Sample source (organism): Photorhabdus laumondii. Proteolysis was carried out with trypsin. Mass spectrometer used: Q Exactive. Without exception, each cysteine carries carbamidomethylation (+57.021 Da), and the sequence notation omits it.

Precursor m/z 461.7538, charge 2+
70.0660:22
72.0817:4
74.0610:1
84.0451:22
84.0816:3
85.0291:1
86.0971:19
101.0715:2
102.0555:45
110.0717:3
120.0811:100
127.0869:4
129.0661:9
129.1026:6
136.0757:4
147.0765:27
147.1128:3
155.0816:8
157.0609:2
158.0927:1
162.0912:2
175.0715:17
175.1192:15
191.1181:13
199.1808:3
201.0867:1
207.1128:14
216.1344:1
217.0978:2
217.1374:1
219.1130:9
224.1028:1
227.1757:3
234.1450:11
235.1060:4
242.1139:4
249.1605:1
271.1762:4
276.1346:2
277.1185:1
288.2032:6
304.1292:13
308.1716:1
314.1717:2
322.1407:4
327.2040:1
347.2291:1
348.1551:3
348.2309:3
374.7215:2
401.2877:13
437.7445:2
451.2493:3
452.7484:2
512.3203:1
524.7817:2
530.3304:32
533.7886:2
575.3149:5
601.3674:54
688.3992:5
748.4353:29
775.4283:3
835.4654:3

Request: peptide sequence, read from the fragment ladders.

The precursor ion (m/z 461.7538, charge 2+) has a neutral mass of 921.493 Da.

y-ion series, C-terminus onward, starting at 19.018 (water plus a proton):
y1 175.1192: +156.1014 = R
y2 288.2032: +113.0840 = L/I
y3 401.2877: +113.0845 = L/I
y4 530.3304: +129.0427 = E
y5 601.3674: +71.0370 = A
y6 748.4353: +147.0679 = F
y7 835.4654: +87.0301 = S
Interval from the last y ion to the full peptide (MH+): 87.03 = S

b ladder from the N-terminus, baseline proton = 1.007:
b2 175.0715: +174.0642 = a mass that would fit S + S
b3 322.1407: +147.0692 = F

Spectrum assigned to SSFAEILR (calc. 921.492 Da). Caveat: nothing in these steps tells L from I.

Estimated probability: 0.99
Peak identities: 84.0451 (imm. E-H2O), 86.0971 (imm. L/I), 102.0555 (imm. E), 120.0811 (imm. F), 147.0765 (a2), 157.0609 (b2-H2O), 158.0927 (y1-NH3), 175.0715 (b2), 175.1192 (y1), 191.1181 (int(FA-CO)), 199.1808 (int(IL-CO)), 201.0867 (int(AE)), 207.1128 (int(SF-CO)), 217.0978 (int(SF-H2O)), 219.1130 (int(FA)), 227.1757 (int(IL)), 235.1060 (int(SF)), 271.1762 (y2-NH3), 288.2032 (y2), 304.1292 (b3-H2O), 314.1717 (int(AEI)), 322.1407 (b3), 348.1551 (int(FAE)), 374.7215 (y6^2), 401.2877 (y3), 452.7484 (precursor-H2O^2), 512.3203 (y4-H2O), 530.3304 (y4), 601.3674 (y5), 748.4353 (y6), 835.4654 (y7)